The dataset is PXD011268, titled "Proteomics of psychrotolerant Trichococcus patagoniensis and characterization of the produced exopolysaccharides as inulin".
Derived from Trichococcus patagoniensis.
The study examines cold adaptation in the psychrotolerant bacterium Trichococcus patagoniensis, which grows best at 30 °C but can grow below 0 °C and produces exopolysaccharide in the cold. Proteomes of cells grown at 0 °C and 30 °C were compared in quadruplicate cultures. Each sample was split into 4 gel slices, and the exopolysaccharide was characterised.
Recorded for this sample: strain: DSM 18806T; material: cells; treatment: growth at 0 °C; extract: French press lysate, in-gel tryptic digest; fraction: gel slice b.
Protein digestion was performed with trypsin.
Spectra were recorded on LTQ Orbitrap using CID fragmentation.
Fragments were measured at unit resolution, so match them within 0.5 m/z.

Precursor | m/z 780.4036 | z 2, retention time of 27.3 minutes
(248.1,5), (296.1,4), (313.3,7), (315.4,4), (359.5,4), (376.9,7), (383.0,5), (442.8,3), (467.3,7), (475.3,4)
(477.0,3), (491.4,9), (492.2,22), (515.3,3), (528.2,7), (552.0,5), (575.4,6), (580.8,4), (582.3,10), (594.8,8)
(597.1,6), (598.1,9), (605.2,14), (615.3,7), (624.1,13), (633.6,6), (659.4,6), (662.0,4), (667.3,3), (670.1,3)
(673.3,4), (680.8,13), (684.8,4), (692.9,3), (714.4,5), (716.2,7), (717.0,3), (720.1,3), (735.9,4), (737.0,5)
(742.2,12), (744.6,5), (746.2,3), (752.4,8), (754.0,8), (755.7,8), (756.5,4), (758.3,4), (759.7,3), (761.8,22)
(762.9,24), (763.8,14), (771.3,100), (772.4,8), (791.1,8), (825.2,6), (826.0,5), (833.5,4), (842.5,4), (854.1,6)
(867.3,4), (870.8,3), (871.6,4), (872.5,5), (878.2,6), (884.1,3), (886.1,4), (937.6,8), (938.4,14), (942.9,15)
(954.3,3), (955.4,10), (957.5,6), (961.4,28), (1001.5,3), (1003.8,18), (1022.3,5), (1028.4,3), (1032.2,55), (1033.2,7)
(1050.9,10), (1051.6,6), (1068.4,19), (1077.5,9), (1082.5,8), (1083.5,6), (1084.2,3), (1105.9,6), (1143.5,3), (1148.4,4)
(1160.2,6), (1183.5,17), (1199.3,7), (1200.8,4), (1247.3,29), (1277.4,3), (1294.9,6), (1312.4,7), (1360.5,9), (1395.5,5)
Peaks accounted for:
248.1	y2 +TK
492.2	y4 +DE
605.2	y5 +I
961.4	y8 +DQL
624.1	y11²⁺ +SQA
1360.5	y12 +I
680.8	y12²⁺
528.2	b5
714.4	b7 +AD
955.4	b9 +QL
1068.4	b10 +I
1183.5	b11 +D
1143.5	y10-NH3
296.1	b3-NH3
582.3	b6-NH3
938.4	b9-NH3
1395.5	b13-H2O
771.3	precursor-H2O²⁺
ID: QAISQADQLIDETK
Reliability: near certain
Molecular formula: C65H110N18O26 | Calculated mass: 1558.7839 Da | Error: +5.6 ppm | Measured neutral mass: 1558.793 Da | Stretches of unproven order: Q1-A2, S4-Q5, Q8-L9, T13-K14